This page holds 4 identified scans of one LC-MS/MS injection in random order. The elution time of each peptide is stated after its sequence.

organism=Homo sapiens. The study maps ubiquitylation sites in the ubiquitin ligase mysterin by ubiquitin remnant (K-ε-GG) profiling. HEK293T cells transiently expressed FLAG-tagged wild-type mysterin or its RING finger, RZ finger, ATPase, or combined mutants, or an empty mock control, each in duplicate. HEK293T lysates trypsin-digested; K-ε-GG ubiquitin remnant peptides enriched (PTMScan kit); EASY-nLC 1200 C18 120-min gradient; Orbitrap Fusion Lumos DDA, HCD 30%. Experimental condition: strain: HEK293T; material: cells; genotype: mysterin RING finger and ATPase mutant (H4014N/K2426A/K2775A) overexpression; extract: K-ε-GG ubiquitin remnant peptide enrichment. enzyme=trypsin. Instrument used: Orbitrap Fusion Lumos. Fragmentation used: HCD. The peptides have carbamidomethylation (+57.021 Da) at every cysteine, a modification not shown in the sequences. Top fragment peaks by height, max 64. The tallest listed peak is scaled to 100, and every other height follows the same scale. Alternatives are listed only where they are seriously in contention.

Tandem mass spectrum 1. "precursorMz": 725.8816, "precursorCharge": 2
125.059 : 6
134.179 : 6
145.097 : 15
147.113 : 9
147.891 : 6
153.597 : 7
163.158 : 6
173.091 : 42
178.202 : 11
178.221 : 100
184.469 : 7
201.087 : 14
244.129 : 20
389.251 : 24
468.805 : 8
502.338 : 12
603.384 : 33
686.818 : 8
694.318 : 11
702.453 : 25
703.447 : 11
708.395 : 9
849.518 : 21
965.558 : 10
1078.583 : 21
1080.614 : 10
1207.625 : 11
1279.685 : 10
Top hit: TAAENDFVTLK[GG]K 0.98
Peak annotations: 173.09 is b2, 603.38 is y4, 702.45 is y5, 389.25 is y2, 849.52 is y6, 1078.58 is y8, 244.13 is b3, 145.10 is a2, 201.09 is int. AE, 502.34 is y3, 1207.63 is y9, 147.11 is y1
Retention time: 50.4 min

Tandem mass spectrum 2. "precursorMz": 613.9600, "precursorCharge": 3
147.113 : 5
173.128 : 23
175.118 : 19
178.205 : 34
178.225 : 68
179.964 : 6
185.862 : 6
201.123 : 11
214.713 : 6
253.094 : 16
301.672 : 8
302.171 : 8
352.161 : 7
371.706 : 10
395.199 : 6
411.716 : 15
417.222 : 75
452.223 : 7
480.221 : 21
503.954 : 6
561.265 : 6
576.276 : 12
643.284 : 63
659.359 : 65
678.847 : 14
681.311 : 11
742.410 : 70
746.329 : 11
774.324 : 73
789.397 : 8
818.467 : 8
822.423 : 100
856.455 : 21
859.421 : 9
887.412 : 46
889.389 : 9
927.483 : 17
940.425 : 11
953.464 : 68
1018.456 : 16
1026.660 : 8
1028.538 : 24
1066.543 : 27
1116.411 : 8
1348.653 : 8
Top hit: HDVGAYMLMYK[GG]GANR 0.99
Peak annotations: 822.42 is y6, 417.22 is y4, 774.32 is b7, 953.46 is y7, 659.36 is y5, 643.28 is b6, 887.41 is b8, 1066.54 is y8, 480.22 is b5, 175.12 is y1, 1018.46 is b9, 253.09 is b2, 411.72 is y6++, 746.33 is a7, 452.22 is a5, 352.16 is b3
Retention time: 58.9 min

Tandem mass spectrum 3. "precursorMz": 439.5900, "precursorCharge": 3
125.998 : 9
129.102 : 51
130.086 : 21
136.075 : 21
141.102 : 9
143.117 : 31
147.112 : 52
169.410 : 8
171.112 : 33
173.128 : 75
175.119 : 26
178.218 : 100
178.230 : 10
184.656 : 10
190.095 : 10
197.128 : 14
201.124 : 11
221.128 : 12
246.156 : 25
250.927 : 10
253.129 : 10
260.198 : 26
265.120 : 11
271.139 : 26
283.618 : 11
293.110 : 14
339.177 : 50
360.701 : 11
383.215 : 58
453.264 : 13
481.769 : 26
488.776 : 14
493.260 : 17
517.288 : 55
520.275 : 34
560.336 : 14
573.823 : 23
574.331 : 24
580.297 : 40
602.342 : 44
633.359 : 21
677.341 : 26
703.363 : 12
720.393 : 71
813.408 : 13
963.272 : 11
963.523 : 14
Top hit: LGLAK[GG]SIHHAR 0.99
Peak annotations: 720.39 is y6, 383.22 is y3, 517.29 is y8++, 602.34 is y10++, 520.28 is y4, 171.11 is b2, 143.12 is a2, 481.77 is y7++, 175.12 is y1, 246.16 is y2, 573.82 is y9++, 633.36 is y5, 703.36 is y6-NH3, 360.70 is y6++
Retention time: 34.7 min

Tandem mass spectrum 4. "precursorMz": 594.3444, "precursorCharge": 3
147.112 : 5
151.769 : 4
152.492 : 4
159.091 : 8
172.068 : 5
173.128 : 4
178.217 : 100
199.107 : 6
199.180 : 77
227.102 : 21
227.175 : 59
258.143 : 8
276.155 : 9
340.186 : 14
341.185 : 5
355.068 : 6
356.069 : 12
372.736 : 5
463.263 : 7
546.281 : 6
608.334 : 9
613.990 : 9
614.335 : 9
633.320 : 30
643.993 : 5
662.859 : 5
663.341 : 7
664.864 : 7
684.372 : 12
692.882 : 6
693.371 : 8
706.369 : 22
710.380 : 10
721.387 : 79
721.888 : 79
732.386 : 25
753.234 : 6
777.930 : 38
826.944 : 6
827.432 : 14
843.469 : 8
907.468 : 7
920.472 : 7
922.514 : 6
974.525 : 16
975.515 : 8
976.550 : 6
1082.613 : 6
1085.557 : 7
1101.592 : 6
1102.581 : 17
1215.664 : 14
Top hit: IIIPEIQK[GG]VSGNVEK 0.99
Peak annotations: 721.89 is y12++ isotope, 721.39 is y12++, 199.18 is a2, 227.18 is b2, 777.93 is y13++, 633.32 is y6, 732.39 is y7, 227.10 is int. PE, 1102.58 is y9, 974.53 is y8, 1215.66 is y10, 340.19 is int. IPE, 710.38 is int. PEIQK[GG], 276.16 is y2, 608.33 is y10++, 258.14 is y2-H2O, 1085.56 is y9-NH3, 546.28 is y5, 199.11 is int. PE-CO, 147.11 is y1
Retention time: 68.5 min